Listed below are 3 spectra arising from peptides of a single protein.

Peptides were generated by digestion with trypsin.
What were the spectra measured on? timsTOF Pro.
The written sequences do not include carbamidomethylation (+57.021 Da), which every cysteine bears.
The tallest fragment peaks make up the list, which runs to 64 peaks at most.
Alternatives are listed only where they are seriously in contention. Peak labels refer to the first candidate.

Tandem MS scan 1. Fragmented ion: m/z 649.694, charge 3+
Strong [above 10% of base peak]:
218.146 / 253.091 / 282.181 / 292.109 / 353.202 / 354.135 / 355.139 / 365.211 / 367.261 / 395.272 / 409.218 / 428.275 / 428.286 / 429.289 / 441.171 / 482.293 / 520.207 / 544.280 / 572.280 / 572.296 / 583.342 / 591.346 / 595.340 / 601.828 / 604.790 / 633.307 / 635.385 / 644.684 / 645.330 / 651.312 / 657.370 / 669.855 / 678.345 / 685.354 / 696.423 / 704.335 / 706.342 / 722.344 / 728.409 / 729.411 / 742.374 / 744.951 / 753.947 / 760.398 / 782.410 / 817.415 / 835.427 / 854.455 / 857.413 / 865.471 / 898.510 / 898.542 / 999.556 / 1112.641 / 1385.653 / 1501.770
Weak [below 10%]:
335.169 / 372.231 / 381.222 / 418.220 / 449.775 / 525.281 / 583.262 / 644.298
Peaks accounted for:
y2	218.146
b2	253.091
int. PLA	282.181
b3	354.135
b8-H2O++	409.218
b8++	418.220
y4	428.286
b4	441.171
b5-H2O	520.207
b10++	525.281
y5	591.346
b6-H2O	633.307
b6	651.312
b13-H2O++	669.855
y13-H2O++	696.423
b7-H2O	704.335
b7	722.344
y6	728.409
y14-H2O++	744.951
y14++	753.947
b14++	760.398
b8-H2O	817.415
b8	835.427
b16++	865.471
y8	898.510
y9	999.556
y10	1112.641
b14-H2O	1501.770
Peptide: DHTSPLALITGLHYPLAK
Estimated probability: 0.99

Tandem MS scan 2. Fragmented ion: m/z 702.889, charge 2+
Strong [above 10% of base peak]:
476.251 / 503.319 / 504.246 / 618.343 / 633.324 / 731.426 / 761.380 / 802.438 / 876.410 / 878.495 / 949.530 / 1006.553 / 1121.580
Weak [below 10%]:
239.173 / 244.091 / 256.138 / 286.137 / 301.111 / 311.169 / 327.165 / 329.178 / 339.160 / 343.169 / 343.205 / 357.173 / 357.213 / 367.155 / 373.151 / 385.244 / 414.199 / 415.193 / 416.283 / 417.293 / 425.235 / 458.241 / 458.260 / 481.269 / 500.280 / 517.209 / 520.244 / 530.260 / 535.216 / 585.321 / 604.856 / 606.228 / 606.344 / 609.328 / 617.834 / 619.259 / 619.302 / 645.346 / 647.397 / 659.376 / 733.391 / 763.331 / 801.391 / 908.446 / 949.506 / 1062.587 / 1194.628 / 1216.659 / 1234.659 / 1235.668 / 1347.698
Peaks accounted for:
int. DGA	244.091
int. IDG	286.137
int. IDGA	357.173
y7-H2O++	357.213
y4	416.283
y5	503.319
y12++	617.834
y6	618.343
y7	731.426
y8	878.495
y9	949.530
y10	1006.553
y11	1121.580
y12-H2O	1216.659
y12	1234.659
y12 M+1	1235.668
Peptide: GIIDGAFLDSGIVK
Estimated probability: 0.99

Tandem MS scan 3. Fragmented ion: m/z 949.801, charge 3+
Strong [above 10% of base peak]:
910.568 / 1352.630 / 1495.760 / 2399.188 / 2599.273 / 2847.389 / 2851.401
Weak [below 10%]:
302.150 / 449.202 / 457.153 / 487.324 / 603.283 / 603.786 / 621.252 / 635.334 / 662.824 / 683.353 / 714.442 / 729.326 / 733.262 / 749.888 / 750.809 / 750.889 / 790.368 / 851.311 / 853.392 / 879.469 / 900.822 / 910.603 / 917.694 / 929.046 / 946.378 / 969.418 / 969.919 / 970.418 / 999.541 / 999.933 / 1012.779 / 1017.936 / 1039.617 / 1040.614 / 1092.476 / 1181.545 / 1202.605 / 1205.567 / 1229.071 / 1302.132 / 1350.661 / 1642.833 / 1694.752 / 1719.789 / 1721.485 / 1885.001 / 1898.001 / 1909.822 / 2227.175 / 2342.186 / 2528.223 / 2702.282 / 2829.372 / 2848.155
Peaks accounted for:
b3-H2O	302.150
b4	449.202
int. PEDD	457.153
y4	487.324
b11++	603.283
b11++ M+1	603.786
b6	621.252
y11++	635.334
y6	714.442
b8	851.311
y8	910.568
b9-H2O	946.378
b17++	969.418
b17++ M+1	969.919
b17++ M+2	970.418
b18++	1017.936
y9	1039.617
y9 M+1	1040.614
b10	1092.476
b11	1205.567
b22-NH3++	1229.071
y24++	1350.661
b12	1352.630
y13	1495.760
y14	1642.833
y19	2227.175
y20	2342.186
y21	2399.188
y22	2528.223
y23	2599.273
precursor	2847.389
Peptide: FTAEGDDDIKLFPEDDEPVNILNIK
Estimated probability: 0.99

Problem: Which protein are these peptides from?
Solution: LOW QUALITY PROTEIN: apolipoprotein Bb, tandem duplicate 1 (apobb.1, A0A6P6RLQ1, Carassius auratus).